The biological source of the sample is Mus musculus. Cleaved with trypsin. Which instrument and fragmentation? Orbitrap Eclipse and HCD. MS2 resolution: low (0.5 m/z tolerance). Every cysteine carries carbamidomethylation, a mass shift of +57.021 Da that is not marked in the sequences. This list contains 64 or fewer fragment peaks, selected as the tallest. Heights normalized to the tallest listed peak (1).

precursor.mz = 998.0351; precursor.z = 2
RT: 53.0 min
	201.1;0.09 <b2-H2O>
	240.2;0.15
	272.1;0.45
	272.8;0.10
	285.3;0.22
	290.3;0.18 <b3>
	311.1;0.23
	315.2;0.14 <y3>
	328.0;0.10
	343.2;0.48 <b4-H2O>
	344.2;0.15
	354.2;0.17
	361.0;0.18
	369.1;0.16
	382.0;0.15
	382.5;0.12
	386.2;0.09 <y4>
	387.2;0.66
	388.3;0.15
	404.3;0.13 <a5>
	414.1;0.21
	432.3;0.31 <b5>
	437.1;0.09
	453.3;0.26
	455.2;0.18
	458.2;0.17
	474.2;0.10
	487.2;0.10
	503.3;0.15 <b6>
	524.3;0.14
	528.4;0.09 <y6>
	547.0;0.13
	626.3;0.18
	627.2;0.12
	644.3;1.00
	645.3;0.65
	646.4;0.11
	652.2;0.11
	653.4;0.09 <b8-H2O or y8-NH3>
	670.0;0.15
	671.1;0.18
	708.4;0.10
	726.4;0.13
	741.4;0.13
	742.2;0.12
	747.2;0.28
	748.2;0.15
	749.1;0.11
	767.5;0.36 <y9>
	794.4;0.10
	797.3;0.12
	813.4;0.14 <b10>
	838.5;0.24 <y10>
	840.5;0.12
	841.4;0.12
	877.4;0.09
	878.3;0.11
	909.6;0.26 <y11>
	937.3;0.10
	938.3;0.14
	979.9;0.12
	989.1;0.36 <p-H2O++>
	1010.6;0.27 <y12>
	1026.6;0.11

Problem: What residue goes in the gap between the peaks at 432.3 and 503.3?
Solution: Subtraction gives 71.0, which matches the residue mass of alanine (A) (71.0).

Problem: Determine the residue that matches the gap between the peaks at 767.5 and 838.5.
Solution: Delta = 71.0; match: alanine (A) (residue mass 71.0).

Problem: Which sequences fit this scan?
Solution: AFAAAAPAAAATTAAPAAAAAPAK (prob. 0.99)

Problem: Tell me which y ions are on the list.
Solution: y3, y4, y6, y9, y10, y11 and y12.

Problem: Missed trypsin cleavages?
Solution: Zero.

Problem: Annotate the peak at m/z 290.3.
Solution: mz=290.3; ion=b3; description=the first 3 residues (AFA), charge 1+